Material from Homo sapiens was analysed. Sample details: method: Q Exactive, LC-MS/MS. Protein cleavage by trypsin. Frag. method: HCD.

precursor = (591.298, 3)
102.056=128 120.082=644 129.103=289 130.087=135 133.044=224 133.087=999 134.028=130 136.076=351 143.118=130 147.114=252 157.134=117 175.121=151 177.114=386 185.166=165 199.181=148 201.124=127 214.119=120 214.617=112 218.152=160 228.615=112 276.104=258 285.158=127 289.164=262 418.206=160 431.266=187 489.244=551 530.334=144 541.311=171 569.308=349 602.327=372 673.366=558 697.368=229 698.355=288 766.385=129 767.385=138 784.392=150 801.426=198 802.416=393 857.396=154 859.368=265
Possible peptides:
1. RDSPIQC(cam)IQ(deam)AIAENR: 75%
2. RDSPIQC(cam)IQAIAENR isolated at M+1: 15%
Protein: Lactotransferrin (LTF, P02788); Protein's organism: Homo sapiens; Precursor neutral mass: 1770.872 Da
Peak annotations (top candidate): y(6) (673.366), y(4) (489.244), y(7) (802.416), y(5) (602.327), b(5) (569.308), y(12)-H2O 2+ (698.355), y(2) (289.164), b(6) (697.368), imm C(cam) (133.044), a(5) (541.311), y(3) (418.206), b(7) (857.396), y(1) (175.121), y(7)-H2O (784.392), imm E (102.056), b(5) 2+ (285.158), b(4) 2+ (228.615)